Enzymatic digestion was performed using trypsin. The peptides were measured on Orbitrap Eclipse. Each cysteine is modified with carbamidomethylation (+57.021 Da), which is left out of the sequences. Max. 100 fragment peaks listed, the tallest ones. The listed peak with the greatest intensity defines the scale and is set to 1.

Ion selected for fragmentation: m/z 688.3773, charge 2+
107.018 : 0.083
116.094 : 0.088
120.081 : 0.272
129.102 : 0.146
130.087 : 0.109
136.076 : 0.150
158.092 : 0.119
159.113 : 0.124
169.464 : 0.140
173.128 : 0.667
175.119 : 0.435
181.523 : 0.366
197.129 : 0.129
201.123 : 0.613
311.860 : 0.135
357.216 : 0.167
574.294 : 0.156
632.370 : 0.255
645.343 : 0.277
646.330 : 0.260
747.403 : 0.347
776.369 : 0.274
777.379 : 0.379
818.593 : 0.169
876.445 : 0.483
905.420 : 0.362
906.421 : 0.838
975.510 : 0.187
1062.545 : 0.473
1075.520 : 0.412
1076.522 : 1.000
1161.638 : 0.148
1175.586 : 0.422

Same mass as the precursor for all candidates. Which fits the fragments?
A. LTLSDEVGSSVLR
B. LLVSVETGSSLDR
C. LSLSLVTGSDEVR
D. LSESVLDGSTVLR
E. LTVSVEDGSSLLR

E
Match counts for b and y ions: 1 for A, 1 for B, 4 for C, 4 for D and 6 for E.

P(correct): 0.99
Interpreted peaks: 175.119 [y1 +R], 632.370 [y6], 747.403 [y7 +D], 876.445 [y8 +E], 975.510 [y9 +V], 1062.545 [y10 +S], 158.092 [y1-NH3], 197.129 [b2-H2O]
Probable second peptide in the scan: SIVGLEMANVADR (2+, m/z 687.86): 201.123 [b2], 357.216 [b4], 574.294 [y5], 776.369 [y7], 905.420 [y8], 1075.520 [y10]